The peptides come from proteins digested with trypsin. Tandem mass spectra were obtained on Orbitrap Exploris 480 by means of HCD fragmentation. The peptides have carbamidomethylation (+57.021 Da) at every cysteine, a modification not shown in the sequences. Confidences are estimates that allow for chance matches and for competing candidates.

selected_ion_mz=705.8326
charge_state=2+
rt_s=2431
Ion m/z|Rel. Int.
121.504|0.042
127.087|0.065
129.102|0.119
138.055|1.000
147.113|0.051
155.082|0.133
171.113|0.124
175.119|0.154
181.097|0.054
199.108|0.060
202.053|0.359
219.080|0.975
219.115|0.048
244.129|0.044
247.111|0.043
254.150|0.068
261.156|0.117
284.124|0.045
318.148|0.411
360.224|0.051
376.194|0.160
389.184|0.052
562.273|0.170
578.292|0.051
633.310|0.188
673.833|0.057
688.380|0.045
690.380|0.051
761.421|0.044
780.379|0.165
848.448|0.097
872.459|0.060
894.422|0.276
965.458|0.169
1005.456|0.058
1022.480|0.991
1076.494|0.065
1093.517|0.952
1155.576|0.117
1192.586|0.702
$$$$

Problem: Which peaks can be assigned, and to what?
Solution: 175.119 is y_1 +R, 376.194 is y_3 +SN, 562.273 is y_4 +W, 633.310 is y_5 +A, 780.379 is y_6 +F, 894.422 is y_7 +N, 965.458 is y_8 +A, 1022.480 is y_9 +G, 389.184 is b_4, 1005.456 is y_9-NH3, 244.129 is internal VSG, 318.148 is internal MVS

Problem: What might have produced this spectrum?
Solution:
1) AMVSGANFAWSNR (confidence 0.95)